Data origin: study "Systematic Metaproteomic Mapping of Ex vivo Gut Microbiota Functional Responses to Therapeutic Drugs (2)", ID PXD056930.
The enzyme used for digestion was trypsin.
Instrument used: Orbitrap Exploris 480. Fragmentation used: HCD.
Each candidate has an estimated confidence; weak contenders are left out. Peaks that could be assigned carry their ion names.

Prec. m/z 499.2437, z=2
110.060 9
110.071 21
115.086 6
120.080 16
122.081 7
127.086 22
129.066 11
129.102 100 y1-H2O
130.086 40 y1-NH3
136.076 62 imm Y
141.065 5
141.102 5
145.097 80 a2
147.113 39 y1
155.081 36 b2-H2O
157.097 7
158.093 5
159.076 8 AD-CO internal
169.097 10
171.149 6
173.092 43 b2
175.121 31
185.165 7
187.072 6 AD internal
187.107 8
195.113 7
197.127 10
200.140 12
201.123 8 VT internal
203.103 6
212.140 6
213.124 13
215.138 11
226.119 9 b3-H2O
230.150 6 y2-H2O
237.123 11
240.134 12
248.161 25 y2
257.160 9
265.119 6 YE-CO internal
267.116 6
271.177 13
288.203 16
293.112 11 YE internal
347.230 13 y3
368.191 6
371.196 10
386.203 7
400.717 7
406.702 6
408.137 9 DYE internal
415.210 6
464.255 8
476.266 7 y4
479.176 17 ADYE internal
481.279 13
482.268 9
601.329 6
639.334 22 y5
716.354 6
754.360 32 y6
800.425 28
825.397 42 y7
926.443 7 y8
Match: ATADYEVTK
Match confidence: almost certain
Mods: none
Formula: C43H68N10O17
Calculated mass: 996.4764 Da
Precursor error: -3.5 ppm
Intensity explained: 60%
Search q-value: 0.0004
Neutral mass: 996.473 Da